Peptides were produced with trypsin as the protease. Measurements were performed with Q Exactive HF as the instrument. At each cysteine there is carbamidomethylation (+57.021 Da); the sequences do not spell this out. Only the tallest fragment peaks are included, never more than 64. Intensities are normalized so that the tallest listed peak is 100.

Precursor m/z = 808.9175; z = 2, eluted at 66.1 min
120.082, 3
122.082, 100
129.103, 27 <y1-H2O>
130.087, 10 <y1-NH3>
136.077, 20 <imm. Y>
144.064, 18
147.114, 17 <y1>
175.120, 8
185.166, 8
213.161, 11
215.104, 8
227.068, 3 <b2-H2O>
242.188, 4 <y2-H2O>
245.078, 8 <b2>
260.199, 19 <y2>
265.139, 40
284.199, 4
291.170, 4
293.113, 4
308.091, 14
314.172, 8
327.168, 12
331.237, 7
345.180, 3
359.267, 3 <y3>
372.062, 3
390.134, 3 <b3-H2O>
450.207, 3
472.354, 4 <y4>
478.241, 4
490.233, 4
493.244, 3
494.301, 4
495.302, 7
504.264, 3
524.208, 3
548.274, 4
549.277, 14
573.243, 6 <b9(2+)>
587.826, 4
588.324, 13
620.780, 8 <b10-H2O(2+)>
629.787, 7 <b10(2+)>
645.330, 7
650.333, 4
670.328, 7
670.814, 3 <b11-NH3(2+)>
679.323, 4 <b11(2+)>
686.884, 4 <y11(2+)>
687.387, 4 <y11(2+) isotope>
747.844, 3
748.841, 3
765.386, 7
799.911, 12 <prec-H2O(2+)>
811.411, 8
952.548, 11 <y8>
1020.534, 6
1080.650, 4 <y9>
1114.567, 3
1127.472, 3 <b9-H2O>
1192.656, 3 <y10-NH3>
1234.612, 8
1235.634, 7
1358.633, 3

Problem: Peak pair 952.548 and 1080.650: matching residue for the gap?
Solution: Observed difference: 128.102. Matching residue: lysine (K). Residue mass: 128.095.

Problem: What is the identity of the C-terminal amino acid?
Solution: Lysine [K].

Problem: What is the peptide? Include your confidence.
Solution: EDYEKDEHVLVLK (prob. 0.99)